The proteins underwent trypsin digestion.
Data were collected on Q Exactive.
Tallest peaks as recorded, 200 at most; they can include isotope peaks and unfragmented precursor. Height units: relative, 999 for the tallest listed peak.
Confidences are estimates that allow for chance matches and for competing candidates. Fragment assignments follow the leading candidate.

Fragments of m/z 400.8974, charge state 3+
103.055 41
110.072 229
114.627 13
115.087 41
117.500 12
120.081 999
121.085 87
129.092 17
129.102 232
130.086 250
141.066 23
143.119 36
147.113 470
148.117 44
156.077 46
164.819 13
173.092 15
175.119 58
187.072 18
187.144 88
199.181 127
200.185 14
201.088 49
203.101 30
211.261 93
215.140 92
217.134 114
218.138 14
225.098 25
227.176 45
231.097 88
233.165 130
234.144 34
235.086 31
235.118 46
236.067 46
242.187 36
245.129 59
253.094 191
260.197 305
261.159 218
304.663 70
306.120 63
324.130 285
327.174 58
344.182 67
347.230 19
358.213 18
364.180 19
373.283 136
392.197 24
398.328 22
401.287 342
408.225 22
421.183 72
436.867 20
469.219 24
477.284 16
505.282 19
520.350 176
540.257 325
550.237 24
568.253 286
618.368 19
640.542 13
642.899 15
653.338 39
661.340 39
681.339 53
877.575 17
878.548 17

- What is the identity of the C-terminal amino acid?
  Lysine, i.e. K.

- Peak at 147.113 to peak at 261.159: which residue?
  Between the peaks lies a gap of 114.046, matching asparagine (N), for which the residue mass is 114.043.

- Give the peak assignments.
  y1 147.113; y1-NH3 130.086; b2++ 129.102; y2 261.159; y4++ 245.129; y1 13C 148.117; y3 392.197; y6++ 358.213

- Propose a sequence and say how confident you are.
  KKNDLIPMNK (confidence 85%)

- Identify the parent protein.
  SacPA operon antiterminator (sacT, P26212), residues 33 to 42.

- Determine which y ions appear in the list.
  y1, y2, y3, y4 and y6.

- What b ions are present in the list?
  b2.